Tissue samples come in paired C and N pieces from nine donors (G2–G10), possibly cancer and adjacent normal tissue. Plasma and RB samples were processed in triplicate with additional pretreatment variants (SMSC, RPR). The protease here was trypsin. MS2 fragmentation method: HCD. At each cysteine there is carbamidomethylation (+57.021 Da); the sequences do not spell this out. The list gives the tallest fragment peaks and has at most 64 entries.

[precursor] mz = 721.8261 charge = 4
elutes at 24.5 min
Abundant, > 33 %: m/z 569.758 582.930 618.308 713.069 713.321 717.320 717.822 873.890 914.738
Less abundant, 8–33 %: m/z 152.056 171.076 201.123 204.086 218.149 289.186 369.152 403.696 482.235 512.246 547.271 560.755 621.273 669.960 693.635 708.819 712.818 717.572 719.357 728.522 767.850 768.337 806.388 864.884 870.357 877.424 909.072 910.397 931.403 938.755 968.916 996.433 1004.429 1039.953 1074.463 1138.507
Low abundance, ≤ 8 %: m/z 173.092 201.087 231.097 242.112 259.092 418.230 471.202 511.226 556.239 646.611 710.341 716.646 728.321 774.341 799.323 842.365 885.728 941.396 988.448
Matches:
  AASGSHLNGDLDPDDREEGAASTAEEAAK, 99%
Formula: C115H182N36O51
Theoretical neutral mass: 2883.2755 Da
Share of listed intensity explained: 71%
Backbone bonds with an ion: 17 of 28
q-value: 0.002
Measured neutral mass: 2883.275 Da
Termini: one end was not made by the enzyme
Stretches of unproven order: G4-H6, L7-D10, P13-D14, R16-G19, A28-K29
Peak annotations: {"173.092": "int TA", "201.087": "int AE", "201.123": "y2-NH3", "218.149": "y2", "231.097": "int EE-CO", "259.092": "int EE", "289.186": "y3", "369.152": "int SGSH", "403.696": "y8 2+", "418.230": "y4", "511.226": "b6", "512.246": "b11 2+", "547.271": "y5", "560.755": "b12-H2O 2+", "569.758": "b12 2+", "582.930": "y17 3+", "618.308": "y6", "621.273": "y18 3+", "669.960": "b20 3+", "693.635": "b21 3+", "710.341": "y14 2+", "717.320": "p-H2O 4+", "717.572": "p-NH3 4+", "717.822": "p-NH3 4+ M+1", "719.357": "y7", "767.850": "y15 2+", "806.388": "y8", "864.884": "y17-H2O 2+", "873.890": "y17 2+", "877.424": "y9", "885.728": "y26 3+", "910.397": "b10", "914.738": "y27 3+", "931.403": "y18 2+", "968.916": "b19 2+", "988.448": "y11-NH3", "1004.429": "b20 2+", "1039.953": "b21 2+", "1074.463": "b22-H2O 2+", "1138.507": "b12"}